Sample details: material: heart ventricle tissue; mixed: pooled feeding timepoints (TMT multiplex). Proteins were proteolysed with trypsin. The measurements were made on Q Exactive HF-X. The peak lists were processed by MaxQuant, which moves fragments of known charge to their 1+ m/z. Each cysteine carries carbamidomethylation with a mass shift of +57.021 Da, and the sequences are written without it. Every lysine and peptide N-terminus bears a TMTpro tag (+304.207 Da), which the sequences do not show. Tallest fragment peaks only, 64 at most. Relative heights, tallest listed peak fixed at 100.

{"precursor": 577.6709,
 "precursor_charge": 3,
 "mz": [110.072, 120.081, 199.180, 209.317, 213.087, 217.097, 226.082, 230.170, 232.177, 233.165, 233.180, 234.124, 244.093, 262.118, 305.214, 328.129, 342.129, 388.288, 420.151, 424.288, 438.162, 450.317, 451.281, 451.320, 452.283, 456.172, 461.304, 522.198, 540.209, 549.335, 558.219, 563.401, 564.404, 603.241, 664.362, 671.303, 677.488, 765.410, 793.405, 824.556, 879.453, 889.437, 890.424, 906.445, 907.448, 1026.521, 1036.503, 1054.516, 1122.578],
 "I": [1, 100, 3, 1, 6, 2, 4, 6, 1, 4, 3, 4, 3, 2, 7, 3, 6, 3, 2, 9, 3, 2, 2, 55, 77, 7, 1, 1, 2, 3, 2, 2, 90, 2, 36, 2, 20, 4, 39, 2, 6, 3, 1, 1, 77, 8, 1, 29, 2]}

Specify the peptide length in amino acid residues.
Residue count: 9.

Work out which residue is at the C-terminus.
Lysine (K).

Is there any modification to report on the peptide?
No, nothing to report.

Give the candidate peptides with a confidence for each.
FPDENFILK
Chance of being right: 99%

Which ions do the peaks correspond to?
451.320: y1; 564.404: y2; 677.488: y3; 824.556: y4; 452.283: b1; 549.335: b2; 664.362: b3; 793.405: b4; 907.448: b5; 1054.516: b6; 889.437: b5-H2O; 890.424: b5-NH3; 1036.503: b6-H2O; 424.288: a1; 765.410: a4; 879.453: a5; 1026.521: a6; 213.087: int PD; 226.082: int EN-H2O; 234.124: int NF-CO; 244.093: int EN; 262.118: int NF; 342.129: int PDE; 456.172: int PDEN; 603.241: int PDENF; 120.081: imm. F; 305.214: intact tag

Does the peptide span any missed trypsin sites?
No.

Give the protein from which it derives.
Peptidyl-prolyl cis-trans isomerase (LOC103049223, A0A9F2WIA8), residues 29 to 37.

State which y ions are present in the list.
y1, y2, y3 and y4.